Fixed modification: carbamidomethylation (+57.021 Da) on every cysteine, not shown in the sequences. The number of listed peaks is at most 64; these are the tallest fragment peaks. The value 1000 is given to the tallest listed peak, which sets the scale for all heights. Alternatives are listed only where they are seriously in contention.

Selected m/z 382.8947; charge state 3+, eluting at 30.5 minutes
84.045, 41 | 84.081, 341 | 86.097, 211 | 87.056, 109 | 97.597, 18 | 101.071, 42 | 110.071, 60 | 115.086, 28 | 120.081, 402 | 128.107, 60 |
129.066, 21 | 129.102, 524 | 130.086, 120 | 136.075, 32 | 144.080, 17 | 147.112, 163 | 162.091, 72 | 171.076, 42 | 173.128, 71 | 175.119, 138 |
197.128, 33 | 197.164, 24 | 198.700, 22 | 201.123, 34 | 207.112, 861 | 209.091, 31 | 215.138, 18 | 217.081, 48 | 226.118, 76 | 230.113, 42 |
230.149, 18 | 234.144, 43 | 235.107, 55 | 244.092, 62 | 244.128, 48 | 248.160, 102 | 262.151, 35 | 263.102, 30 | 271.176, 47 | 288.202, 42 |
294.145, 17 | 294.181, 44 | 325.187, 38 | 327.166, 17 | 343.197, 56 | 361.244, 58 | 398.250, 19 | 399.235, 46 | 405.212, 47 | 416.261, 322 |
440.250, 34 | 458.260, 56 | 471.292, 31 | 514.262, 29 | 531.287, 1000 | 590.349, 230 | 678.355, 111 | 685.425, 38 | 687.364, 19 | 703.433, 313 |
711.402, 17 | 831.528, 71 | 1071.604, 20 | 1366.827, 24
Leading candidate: VTDKLTQLTK [confident]
PTMs: none
Elemental formula: C50H91N13O17
Calculated mass: 1145.6656 Da
Precursor error: -2.9 ppm
Intensity explained: 37%
Cleavages seen: 7 of 9
Protein's organism: Schistosoma mansoni
Order not shown by the fragments: V1-T2, T6-Q7
Labelled peaks: 84.045 -> Imm-Q-NH3 | 84.081 -> Imm-K-NH3 | 86.097 -> Imm-L/I | 101.071 -> Imm-Q | 129.102 -> y1-H2O | 130.086 -> y1-NH3 | 147.112 -> y1 | 173.128 -> a2 | 201.123 -> b2 | 230.149 -> y2-H2O | 248.160 -> y2 | 325.187 -> internal LTQ-H2O | 343.197 -> internal LTQ | 361.244 -> y3 | 458.260 -> internal TDKL | 471.292 -> y4-H2O | 590.349 -> y5 | 685.425 -> y6-H2O | 703.433 -> y6 | 831.528 -> y7

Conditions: Species of origin: Schistosoma mansoni. Sample conditions: material: esophageal fragment of adult worm; time: adult, 45 days after mouse infection. Enzymatic digestion was performed using trypsin. The measurements were made on Q Exactive HF.